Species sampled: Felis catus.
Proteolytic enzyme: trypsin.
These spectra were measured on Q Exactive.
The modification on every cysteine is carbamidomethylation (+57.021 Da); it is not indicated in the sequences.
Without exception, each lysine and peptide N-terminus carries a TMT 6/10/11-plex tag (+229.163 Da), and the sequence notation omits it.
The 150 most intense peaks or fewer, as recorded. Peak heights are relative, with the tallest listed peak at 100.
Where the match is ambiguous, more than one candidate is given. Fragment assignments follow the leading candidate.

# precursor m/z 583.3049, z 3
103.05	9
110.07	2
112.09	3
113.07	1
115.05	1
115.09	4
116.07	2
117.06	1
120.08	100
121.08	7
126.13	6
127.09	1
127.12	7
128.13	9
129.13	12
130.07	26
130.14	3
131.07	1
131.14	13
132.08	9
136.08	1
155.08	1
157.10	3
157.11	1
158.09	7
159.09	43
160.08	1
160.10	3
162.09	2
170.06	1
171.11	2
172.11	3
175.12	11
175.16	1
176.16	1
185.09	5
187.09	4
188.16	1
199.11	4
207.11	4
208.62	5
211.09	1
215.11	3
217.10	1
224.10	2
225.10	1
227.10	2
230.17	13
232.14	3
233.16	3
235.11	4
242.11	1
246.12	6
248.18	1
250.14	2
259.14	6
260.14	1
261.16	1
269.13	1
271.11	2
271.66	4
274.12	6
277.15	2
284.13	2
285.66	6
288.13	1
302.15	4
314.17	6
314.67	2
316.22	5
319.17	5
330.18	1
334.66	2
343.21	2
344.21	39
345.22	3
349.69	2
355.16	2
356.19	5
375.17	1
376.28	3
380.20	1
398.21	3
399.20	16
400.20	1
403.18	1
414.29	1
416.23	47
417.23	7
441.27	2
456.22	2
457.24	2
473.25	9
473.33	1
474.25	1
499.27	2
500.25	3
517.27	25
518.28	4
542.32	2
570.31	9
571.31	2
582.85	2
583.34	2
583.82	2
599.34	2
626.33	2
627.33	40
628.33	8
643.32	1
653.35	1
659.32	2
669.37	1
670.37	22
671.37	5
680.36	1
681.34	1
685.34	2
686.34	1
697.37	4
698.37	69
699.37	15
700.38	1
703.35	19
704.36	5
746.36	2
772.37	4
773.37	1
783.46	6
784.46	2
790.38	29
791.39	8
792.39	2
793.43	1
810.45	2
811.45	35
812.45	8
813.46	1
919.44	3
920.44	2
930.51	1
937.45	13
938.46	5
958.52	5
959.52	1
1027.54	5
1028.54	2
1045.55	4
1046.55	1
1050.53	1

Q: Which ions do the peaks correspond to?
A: 175.12 y_1 +R | 232.14 y_2 +G | 319.17 y_3 +S | 416.23 y_4 +P | 208.62 y_4^2 | 517.27 y_5 +T | 259.14 y_5^2 | 703.35 y_6 +W | 790.38 y_7 +S | 937.45 y_8 +F | 344.21 b_1 +N | 441.27 b_2 +P | 570.31 b_3 +E | 627.33 b_4 +G | 698.37 b_5 +A | 811.45 b_6 +L | 958.52 b_7 +F | 1045.55 b_8 +S | 157.11 y_1-H2O | 158.09 y_1-NH3 | 215.11 y_2-NH3 | 302.15 y_3-NH3 | 398.21 y_4-H2O | 399.20 y_4-NH3 | 499.27 y_5-H2O | 500.25 y_5-NH3 | 250.14 y_5-H2O^2 | 685.34 y_6-H2O | 772.37 y_7-H2O | 919.44 y_8-H2O | 680.36 b_5-H2O | 681.34 b_5-NH3 | 793.43 b_6-H2O | 1027.54 b_8-H2O | 316.22 a_1 | 542.32 a_3 | 599.34 a_4 | 670.37 a_5 | 783.46 a_6 | 157.10 internal PS-CO | 171.11 internal TP-CO | 185.09 internal PS | 199.11 internal TP | 207.11 internal FS-CO | 217.10 internal FS-H2O | 224.10 internal PSG-H2O | 227.10 internal PE | 233.16 internal LF-CO | 235.11 internal FS | 242.11 internal PSG | 246.12 internal SW-CO | 260.14 internal WT-CO | 261.16 internal LF | 274.12 internal SW | 284.13 internal PEG | 288.13 internal WT | 355.16 internal PEGA | 375.17 internal SWT | 112.09 imm(R-NH3) | 120.08 imm(F) | 159.09 imm(W) | 230.17 cleaved tag | 126.13 reporter | 127.12 reporter | 128.13 reporter | 129.13 reporter | 130.14 reporter | 131.14 reporter | 121.08 imm(F) 13C | 160.10 imm(W) 13C | 345.22 b_1 13C | 400.20 y_4-NH3 13C | 417.23 y_4 13C | 518.28 y_5 13C | 571.31 b_3 13C | 628.33 b_4 13C | 671.37 a_5 13C | 686.34 y_6-H2O 13C | 699.37 b_5 13C | 700.38 b_5 13C2 | 704.36 y_6 13C | 773.37 y_7-H2O 13C | 784.46 a_6 13C | 791.39 y_7 13C | 792.39 y_7 13C2 | 812.45 b_6 13C | 813.46 b_6 13C2 | 920.44 y_8-H2O 13C | 938.46 y_8 13C | 959.52 b_7 13C | 1028.54 b_8-H2O 13C | 1046.55 b_8 13C

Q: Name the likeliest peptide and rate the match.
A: NPEGALFSWTPSGR
Match probability: 0.99

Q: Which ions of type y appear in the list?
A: y1, y2, y3, y4, y5, y6, y7 and y8.

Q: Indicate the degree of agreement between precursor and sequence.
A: We calculate m/z 583.3037, so the error is +2.1 ppm.

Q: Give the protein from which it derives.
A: IgA constant region (A0A291NGS7), residues 183 to 196 (shared; other genes: 10).